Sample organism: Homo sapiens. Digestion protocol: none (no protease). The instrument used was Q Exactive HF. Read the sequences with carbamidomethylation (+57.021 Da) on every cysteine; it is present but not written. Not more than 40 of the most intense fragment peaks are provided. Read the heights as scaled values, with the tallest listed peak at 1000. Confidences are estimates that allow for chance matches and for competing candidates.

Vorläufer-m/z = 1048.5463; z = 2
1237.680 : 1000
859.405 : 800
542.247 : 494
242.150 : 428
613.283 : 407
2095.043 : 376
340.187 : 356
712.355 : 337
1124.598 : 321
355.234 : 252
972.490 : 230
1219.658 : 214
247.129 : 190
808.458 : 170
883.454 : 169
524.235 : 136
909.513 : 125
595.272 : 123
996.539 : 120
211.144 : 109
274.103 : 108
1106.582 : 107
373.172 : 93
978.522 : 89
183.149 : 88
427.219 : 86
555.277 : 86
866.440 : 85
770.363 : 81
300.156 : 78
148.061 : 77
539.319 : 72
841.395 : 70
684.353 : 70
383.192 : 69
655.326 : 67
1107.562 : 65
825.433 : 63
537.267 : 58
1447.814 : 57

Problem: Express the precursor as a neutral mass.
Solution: Take the m/z, subtract 1.00728, multiply what remains by 2, and you get 2095.078 Da.

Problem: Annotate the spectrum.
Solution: {"148.061": "y1", "183.149": "internal-LP-CO", "211.144": "internal-LP", "242.150": "b2", "247.129": "y2", "274.103": "internal-SDA", "300.156": "y3-H2O", "340.187": "internal-PLE", "355.234": "b3", "373.172": "internal-SDAV", "383.192": "internal-PSPT", "427.219": "internal-PLES", "539.319": "b5", "542.247": "internal-PLESD", "555.277": "internal-PSPTAT", "613.283": "internal-PLESDA", "808.458": "b8", "841.395": "y8-H2O", "859.405": "y8", "909.513": "b9", "972.490": "y9", "978.522": "b10-H2O", "996.539": "b10", "1106.582": "b11-H2O", "1107.562": "b11-NH3", "1124.598": "b11", "1237.680": "b12", "1447.814": "b14"}

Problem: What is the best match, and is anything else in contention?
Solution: LQLPSPTATSQLPLESDAVE
Reliability: near certain, 99%

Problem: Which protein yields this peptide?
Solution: Heterogeneous nuclear ribonucleoprotein K (HNRNPK, P61978), residues 112 to 131.